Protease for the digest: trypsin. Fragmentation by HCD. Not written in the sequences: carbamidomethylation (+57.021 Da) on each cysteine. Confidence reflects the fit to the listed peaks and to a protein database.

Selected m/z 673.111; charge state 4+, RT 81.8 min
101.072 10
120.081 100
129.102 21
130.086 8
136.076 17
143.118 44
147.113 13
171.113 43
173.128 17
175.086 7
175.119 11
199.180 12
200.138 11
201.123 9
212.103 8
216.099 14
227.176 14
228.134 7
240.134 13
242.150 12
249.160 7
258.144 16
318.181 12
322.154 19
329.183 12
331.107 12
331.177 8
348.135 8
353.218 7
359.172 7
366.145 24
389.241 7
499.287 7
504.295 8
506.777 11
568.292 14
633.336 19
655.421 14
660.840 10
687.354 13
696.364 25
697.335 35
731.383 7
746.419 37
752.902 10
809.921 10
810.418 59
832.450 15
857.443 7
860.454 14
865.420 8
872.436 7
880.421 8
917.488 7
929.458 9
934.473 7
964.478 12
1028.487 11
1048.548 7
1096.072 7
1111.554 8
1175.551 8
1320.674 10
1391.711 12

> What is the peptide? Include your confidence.
1. VASIQPGGFLTNIAGTSDKWEKLEK (almost certain)

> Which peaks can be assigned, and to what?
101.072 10 Q immonium
120.081 100 F immonium
129.102 21 y1-H2O
130.086 8 y1-NH3
136.076 17 unknown
143.118 44 a2
147.113 13 y1
171.113 43 b2
173.128 17 SI-CO internal
175.086 7 unknown
175.119 11 unknown
199.180 12 unknown
200.138 11 NI-CO internal
201.123 9 SI internal
212.103 8 PGG internal
216.099 14 TN internal
227.176 14 unknown
228.134 7 NI internal
240.134 13 b3-H2O
242.150 12 IQ internal
249.160 7 unknown
258.144 16 b3
318.181 12 GFL internal
322.154 19 unknown
329.183 12 SIQ internal
331.107 12 unknown
331.177 8 unknown
348.135 8 unknown
353.218 7 b4-H2O
359.172 7 PGGF internal
366.145 24 unknown
389.241 7 y3
499.287 7 b5
504.295 8 unknown
506.777 11 unknown
568.292 14 unknown
633.336 19 unknown
655.421 14 unknown
660.840 10 y11 2+
687.354 13 y12-H2O 2+
696.364 25 y12 2+
697.335 35 unknown
731.383 7 unknown
746.419 37 unknown
752.902 10 y13 2+
809.921 10 y14 2+
810.418 59 unknown
832.450 15 y6
857.443 7 b9
860.454 14 y15 2+
865.420 8 unknown
872.436 7 unknown
880.421 8 unknown
917.488 7 unknown
929.458 9 unknown
934.473 7 unknown
964.478 12 unknown
1028.487 11 unknown
1048.548 7 unknown
1096.072 7 y20 2+
1111.554 8 unknown
1175.551 8 unknown
1320.674 10 y11
1391.711 12 y12

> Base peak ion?
At m/z 120.081: F immonium, corresponding to the immonium ion of phenylalanine.